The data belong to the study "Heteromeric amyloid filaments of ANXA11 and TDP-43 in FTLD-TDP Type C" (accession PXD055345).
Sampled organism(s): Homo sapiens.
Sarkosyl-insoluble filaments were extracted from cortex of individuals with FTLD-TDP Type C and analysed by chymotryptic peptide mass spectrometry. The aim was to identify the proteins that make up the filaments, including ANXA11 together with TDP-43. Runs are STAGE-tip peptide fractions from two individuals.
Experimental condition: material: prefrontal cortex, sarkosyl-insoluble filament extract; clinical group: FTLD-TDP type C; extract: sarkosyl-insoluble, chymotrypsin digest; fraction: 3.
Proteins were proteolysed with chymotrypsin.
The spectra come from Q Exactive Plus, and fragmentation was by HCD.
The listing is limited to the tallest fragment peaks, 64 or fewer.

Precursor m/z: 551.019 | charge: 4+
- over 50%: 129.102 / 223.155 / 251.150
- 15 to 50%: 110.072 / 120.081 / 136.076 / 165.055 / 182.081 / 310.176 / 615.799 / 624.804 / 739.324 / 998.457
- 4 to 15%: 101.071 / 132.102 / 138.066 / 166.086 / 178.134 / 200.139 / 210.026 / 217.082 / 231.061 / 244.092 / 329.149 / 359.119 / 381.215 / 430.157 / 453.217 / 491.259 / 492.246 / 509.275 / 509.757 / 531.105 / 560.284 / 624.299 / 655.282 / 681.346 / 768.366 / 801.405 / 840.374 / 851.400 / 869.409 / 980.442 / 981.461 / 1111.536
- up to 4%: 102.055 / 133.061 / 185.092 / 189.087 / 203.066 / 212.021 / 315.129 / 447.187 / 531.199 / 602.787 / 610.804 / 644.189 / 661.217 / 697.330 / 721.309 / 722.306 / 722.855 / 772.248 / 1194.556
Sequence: HLPSFDAHLTELTDDQAKY
Reliability: 99%
Other possibilities: none found
Modifications: none | Bond coverage: 14 of 18 | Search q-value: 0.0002 | Protein: S-adenosylhomocysteine hydrolase-like protein 1 (AHCYL1, O43865) | Residues: 496-514 | Precursor neutral mass: 2200.047 Da | Order not fixed by the main ion series: H1-L2, P3-D6
Fragment assignments:
- 251.150: b2
- 223.155: a2
- 120.081: immonium F
- 182.081: y1
- 624.804: b11++
- 110.072: immonium H
- 136.076: immonium Y
- 739.324: y6
- 310.176: y2
- 615.799: b11-H2O++
- 200.139: internal-AK
- 768.366: b7
- 624.299: y5
- 453.217: b8++
- 359.119: internal-DDQ
- 381.215: y3
- 560.284: b10++
- 840.374: y7
- 492.246: y4-NH3
- 217.082: internal-TD
- 101.071: immonium Q
- 509.275: y4
- 681.346: b12++
- 509.757: b9++
- 244.092: internal-DQ
- 231.061: internal-DD
- 655.282: internal-PSFDAH
- 430.157: internal-DDQA
- 491.259: y4-H2O
- 102.055: immonium E
- 722.306: y6-NH3
- 315.129: internal-DQA
- 189.087: internal-TD-CO
- 447.187: internal-PSFD
- 697.330: b6
- 203.066: internal-DD-CO
- 185.092: internal-PS
- 721.309: y6-H2O